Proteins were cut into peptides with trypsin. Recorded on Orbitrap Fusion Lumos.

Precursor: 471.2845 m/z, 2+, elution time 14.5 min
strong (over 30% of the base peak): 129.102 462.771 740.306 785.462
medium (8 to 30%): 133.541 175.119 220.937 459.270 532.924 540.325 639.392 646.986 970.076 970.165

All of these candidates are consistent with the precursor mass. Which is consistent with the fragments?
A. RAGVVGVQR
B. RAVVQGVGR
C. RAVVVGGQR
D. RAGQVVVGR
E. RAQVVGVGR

A
b and y ions matched in the spectrum: 5 for A, 2 for B, 3 for C, 2 for D and 2 for E.

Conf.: confident, 99%
Explained peaks:
175.119,y1
459.270,y4
462.771,prec-NH3^2
540.325,b6
639.392,b7
785.462,y8